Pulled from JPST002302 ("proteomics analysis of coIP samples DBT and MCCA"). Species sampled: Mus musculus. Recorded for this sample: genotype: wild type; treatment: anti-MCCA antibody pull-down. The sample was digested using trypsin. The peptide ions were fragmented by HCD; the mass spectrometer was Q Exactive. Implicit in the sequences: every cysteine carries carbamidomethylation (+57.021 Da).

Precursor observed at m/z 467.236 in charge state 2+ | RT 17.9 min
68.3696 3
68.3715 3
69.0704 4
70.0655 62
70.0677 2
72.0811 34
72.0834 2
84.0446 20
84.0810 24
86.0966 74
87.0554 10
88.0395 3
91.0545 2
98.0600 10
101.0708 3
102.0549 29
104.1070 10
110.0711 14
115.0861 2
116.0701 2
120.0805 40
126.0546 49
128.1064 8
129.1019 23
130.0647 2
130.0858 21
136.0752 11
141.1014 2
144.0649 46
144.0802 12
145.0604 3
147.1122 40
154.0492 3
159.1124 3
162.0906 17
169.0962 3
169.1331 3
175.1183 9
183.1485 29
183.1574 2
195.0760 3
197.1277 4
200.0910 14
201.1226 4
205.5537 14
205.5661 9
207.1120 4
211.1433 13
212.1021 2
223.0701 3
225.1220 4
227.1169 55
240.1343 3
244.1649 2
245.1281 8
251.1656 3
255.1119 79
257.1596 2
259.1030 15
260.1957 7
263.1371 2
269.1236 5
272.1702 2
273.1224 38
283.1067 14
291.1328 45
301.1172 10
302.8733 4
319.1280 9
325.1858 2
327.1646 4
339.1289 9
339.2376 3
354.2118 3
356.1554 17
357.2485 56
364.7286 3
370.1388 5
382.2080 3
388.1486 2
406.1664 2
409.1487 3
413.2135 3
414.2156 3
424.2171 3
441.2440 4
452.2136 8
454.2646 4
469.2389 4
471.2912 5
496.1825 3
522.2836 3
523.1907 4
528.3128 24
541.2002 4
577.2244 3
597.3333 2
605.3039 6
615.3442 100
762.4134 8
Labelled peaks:
y1 +K	147.1122
y2 +I	260.1957
y3 +P	357.2485
y4 +N	471.2912
y5 +G	528.3128
y6 +S	615.3442
y7 +F	762.4134
b2 +(ac)-EF	319.1280
b5 +SGN	577.2244
y1-H2O	129.1019
y1-NH3	130.0858
y3-H2O	339.2376
y4-NH3	454.2646
y6-H2O	597.3333
b2-H2O	301.1172
b3-H2O	388.1486
a1	144.0649
a2	291.1328
int SG	145.0604
int PI-CO	183.1485
int PI	211.1433
int NP	212.1021
int SGN	259.1030
int GNP	269.1236
int NPI	325.1858
int SGNP	356.1554
int GNPI	382.2080
immonium P	70.0655
immonium E-H2O	84.0446
immonium K-NH3	84.0810
immonium L/I	86.0966
immonium N	87.0554
immonium E	102.0549
immonium F	120.0805
Interpretation: (ac)-EFSGNPIK
Est. probability: 0.80
Neutral mass: 932.457 Da